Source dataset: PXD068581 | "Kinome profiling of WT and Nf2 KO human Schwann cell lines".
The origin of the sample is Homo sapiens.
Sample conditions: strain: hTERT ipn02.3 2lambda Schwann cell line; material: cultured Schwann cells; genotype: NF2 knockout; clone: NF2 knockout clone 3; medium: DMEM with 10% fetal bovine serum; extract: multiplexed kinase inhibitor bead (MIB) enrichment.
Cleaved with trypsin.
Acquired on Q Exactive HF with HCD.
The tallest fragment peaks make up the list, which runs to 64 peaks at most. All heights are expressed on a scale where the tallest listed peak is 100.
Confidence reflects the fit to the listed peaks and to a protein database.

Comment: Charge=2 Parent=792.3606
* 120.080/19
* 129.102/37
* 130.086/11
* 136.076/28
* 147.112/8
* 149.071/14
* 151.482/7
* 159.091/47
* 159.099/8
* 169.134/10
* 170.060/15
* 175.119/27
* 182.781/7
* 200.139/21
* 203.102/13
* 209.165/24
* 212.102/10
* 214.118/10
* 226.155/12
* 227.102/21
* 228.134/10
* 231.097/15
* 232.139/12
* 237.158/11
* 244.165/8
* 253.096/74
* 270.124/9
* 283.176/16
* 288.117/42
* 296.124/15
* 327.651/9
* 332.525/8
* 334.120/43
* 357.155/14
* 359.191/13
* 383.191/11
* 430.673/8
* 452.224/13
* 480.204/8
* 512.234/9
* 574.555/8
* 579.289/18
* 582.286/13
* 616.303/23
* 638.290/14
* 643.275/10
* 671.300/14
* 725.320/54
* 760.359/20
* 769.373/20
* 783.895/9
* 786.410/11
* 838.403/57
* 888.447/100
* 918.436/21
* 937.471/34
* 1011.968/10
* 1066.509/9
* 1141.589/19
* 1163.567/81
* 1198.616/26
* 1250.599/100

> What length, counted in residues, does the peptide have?
Peptide length = 14 residues.

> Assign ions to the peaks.
175.119: y1 +R; 232.139: y2 +G; 452.224: y4 +GY; 638.290: y6 +GE; 725.320: y7 +S; 838.403: y8 +I; 937.471: y9 +V; 1066.509: y10 +E; 1163.567: y11 +P; 582.286: y11(2+); 1250.599: y12 +S; 334.120: b2 +WM[Oxidation]; 270.124: b2-64; 357.155: b3-64; 760.359: precursor-64(2+); 136.076: imm. Y; 159.091: imm. W

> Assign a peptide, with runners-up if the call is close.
{"WM[Oxidation]SPEVISGEGYGR": "99%"}

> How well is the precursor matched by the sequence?
Calculated m/z: 792.3616; error: -1.2 ppm.

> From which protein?
Mitogen-activated protein kinase kinase kinase 2 (MAP3K2, Q9Y2U5), residues 527 to 540; it is shared, with other genes numbering 1.

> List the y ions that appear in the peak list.
y1, y2, y4, y6, y7, y8, y9, y10, y11 and y12.

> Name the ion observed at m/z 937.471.
The ion observed at m/z 937.471 is y9. It represents the last 9 residues (VISGEGYGR), charge 1+.